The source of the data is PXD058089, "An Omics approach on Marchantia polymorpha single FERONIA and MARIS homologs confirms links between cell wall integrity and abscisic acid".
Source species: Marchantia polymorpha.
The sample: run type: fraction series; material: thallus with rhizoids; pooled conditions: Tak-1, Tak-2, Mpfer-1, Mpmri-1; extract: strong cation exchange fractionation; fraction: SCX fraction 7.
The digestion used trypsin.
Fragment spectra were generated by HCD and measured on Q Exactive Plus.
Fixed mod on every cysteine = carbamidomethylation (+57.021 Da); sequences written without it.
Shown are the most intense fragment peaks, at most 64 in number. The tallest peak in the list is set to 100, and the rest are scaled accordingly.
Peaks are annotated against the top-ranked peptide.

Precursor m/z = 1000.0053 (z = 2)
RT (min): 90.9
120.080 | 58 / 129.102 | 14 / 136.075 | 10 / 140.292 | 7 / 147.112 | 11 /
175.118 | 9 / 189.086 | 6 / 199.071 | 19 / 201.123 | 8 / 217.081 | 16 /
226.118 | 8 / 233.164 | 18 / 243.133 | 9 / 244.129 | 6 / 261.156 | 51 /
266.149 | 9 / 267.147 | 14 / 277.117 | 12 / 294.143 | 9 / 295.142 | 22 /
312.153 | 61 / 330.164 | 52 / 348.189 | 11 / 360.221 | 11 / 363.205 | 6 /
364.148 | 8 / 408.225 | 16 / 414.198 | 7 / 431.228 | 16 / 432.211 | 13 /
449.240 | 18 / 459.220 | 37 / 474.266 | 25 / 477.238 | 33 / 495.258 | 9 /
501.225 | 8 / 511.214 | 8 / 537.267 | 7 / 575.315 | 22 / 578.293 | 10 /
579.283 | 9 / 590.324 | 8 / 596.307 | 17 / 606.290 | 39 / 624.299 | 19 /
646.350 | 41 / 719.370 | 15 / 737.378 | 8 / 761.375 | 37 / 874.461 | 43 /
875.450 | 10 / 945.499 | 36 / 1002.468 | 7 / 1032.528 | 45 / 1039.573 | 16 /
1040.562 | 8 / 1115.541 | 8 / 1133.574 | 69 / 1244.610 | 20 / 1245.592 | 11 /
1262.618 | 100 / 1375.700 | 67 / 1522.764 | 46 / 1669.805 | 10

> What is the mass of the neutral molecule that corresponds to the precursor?
1997.996 Da, found by subtracting 1.00728 from the m/z and multiplying the difference by 2.

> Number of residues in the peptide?
Residue count: 18.

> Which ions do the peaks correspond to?
147.112 [y1 +K] | 261.156 [y2 +N] | 360.221 [y3 +V] | 474.266 [y4 +N] | 575.315 [y5 +T] | 646.350 [y6 +A] | 761.375 [y7 +D] | 874.461 [y8 +L] | 945.499 [y9 +A] | 1032.528 [y10 +S] | 1133.574 [y11 +T] | 1262.618 [y12 +E] | 1375.700 [y13 +I] | 1522.764 [y14 +F] | 217.081 [b2 +ES] | 330.164 [b3 +L] | 477.238 [b4 +F] | 624.299 [b5 +F] | 737.378 [b6 +I] | 129.102 [y1-H2O] | 244.129 [y2-NH3] | 1244.610 [y12-H2O] | 1245.592 [y12-NH3] | 199.071 [b2-H2O] | 312.153 [b3-H2O] | 459.220 [b4-H2O] | 606.290 [b5-H2O] | 719.370 [b6-H2O] | 189.086 [a2] | 449.240 [a4] | 596.307 [a5] | 201.123 [internal SL] | 243.133 [internal IE] | 267.147 [internal FF-CO] | 295.142 [internal FF] | 348.189 [internal SLF] | 408.225 [internal LFF] | 495.258 [internal SLFF] | 537.267 [internal FFIE] | 120.080 [immonium F]

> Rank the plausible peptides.
ESLFFIETSALDATNVNK, secure, 99%

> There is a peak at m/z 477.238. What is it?
m/z 477.238 corresponds to b4, i.e. the first 4 residues (ESLF), charge 1+.

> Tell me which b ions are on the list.
b2, b3, b4, b5 and b6.